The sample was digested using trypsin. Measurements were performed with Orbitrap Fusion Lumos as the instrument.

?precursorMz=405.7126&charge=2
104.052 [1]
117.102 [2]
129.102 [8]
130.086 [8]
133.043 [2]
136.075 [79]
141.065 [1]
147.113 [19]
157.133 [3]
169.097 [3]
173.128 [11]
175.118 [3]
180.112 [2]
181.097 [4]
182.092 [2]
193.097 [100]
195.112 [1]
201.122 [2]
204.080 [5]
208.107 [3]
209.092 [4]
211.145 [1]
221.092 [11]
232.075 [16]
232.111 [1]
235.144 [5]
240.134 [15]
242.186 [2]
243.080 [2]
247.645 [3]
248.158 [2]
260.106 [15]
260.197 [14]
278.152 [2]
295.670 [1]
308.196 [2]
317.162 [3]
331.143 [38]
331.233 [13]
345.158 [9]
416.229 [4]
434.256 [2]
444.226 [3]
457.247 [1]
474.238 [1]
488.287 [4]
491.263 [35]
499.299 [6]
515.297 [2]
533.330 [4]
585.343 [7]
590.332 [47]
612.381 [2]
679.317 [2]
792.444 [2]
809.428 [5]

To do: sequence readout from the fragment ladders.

At charge 2+, a precursor m/z of 405.7126 gives a neutral mass of 809.411 Da.

The y series is read from the C-terminus and starts from water plus a proton (19.018):
y1 147.113: +128.095 = K
y2 260.197: +113.084 = L/I
y3 331.233: +71.036 = A
y4 491.263: +160.030 = C(+57.02)
y5 590.332: +99.069 = V
From the end of the y ladder to the whole peptide (MH+): 220.09 = perhaps G + Y (order unknown)

From these steps alone: <220.09>VC(cam)ALK. Read L as L or I.

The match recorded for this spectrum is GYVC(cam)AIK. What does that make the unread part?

Gap 220.09 -> GY (220.085)
The peptide's calculated mass is 809.411 Da.

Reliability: very likely
Ion assignments:
129.102,y1-H2O
130.086,y1-NH3
133.043,Imm-C(cam)
136.075,Imm-Y
147.113,y1
193.097,a2
204.080,C(cam)A-CO internal
221.092,b2
232.075,C(cam)A internal
232.111,VC(cam)-CO internal
242.186,y2-H2O
260.106,VC(cam) internal
260.197,y2
295.670,y5++
331.143,VC(cam)A internal
331.233,y3
345.158,C(cam)AI internal
444.226,VC(cam)AI internal
474.238,y4-NH3
491.263,y4
590.332,y5